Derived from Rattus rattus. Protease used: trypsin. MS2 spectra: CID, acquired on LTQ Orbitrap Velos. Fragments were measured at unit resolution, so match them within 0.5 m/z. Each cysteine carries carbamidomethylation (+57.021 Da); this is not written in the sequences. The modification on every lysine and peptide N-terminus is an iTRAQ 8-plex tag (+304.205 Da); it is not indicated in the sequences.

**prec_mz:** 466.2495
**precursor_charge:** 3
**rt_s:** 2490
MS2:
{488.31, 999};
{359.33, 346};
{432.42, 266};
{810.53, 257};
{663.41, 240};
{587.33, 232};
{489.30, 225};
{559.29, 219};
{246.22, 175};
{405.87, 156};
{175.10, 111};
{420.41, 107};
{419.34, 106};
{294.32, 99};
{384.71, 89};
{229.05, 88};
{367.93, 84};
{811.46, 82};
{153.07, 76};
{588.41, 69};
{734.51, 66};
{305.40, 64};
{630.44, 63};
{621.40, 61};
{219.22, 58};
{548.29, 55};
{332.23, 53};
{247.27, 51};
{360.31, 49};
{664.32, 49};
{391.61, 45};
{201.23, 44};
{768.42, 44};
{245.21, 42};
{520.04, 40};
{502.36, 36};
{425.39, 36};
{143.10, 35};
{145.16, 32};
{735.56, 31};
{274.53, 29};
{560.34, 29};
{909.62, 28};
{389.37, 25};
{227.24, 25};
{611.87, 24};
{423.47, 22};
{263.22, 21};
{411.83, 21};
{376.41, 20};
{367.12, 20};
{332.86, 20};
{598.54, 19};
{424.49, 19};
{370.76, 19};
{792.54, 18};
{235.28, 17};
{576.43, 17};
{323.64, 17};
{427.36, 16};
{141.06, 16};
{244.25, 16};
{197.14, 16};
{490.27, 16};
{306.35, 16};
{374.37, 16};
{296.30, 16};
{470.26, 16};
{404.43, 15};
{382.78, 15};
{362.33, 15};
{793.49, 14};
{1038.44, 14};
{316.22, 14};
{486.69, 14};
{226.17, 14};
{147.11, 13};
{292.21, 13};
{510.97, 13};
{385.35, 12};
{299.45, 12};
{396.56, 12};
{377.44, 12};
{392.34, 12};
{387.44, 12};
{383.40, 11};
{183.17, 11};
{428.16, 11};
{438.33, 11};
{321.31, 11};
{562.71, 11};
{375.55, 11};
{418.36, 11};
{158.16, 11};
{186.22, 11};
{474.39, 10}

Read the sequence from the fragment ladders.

Precursor m/z 466.2495, charge 3+, neutral mass 1395.727 Da.

For the y series, read from the C-terminus and start from water plus a proton (19.018):
y1 175.10: +156.08 = R
y2 246.22: +71.12 = A
y3 359.33: +113.11 = L/I
y4 488.31: +128.98 = E
y5 587.33: +99.02 = V
y6 734.51: +147.18 = F
Beyond the last y ion, up to the whole peptide (MH+): 662.22 = an open gap

b ladder, read from the N-terminal end, beginning with a proton (1.007):
b1 419.34: +418.33 = N with the terminal +304.21
b2 548.29: +128.95 = E
b3 663.41: +115.12 = D
b4 810.53: +147.12 = F
b5 909.62: +99.09 = V

The assignment is NEDFVEIAR, and calculation gives its mass as 1395.730 Da. Caveat: nothing in these steps tells L from I.

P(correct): 0.99
Fragment ions:
175.10 → y1
246.22 → y2
359.33 → y3
488.31 → y4
587.33 → y5
294.32 → y5^2
734.51 → y6
367.93 → y6^2
425.39 → y7^2
419.34 → b1
548.29 → b2
663.41 → b3
810.53 → b4
405.87 → b4^2
909.62 → b5
520.04 → b6^2
611.87 → b8^2
360.31 → y3+i
489.30 → y4+i
588.41 → y5+i
664.32 → b3+i
735.56 → y6+i
811.46 → b4+i